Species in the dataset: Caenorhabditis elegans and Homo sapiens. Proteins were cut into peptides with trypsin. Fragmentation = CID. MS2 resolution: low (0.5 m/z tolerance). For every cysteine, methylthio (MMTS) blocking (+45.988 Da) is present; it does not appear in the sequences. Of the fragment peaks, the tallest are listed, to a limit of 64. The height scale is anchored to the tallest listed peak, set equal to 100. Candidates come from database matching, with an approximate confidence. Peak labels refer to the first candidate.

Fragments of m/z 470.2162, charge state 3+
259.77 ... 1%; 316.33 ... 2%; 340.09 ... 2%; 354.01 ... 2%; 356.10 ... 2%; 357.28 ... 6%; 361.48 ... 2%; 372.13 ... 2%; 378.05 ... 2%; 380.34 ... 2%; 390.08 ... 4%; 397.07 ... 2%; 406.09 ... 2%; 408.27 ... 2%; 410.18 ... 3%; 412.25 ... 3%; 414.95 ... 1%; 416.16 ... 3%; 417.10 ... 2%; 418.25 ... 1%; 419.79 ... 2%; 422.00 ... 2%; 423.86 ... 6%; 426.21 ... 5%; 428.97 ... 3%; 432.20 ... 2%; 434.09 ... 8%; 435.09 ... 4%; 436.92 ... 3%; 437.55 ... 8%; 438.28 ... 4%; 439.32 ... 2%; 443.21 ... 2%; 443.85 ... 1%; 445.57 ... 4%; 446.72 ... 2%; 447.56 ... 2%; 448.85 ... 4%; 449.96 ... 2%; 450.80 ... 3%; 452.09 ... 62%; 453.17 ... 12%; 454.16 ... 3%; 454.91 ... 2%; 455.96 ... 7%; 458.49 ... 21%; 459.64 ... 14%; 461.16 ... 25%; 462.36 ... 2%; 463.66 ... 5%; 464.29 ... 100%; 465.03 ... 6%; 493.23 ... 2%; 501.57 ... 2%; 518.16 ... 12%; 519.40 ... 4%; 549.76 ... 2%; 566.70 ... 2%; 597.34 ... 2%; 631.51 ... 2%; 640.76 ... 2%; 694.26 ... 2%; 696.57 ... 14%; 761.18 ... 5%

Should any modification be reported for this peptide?
The answer is no.

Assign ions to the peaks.
- 461.16: y3
- 518.16: y4 or b4-17
- 464.29: precursor-18^3+
- 462.36: y3 isotope

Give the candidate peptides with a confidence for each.
QCEKENLGWQK
Estimated confidence: almost certain

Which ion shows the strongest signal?
What appears at m/z 464.29 is precursor-18^3+, namely the whole peptide after loss of water.

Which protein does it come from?
Desmoplakin (DSP, P15924, Homo sapiens), residues 1147 to 1157.

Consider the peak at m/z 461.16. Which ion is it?
Peak m/z 461.16 -> y3: the last 3 residues (WQK), charge 1+.

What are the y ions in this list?
y3.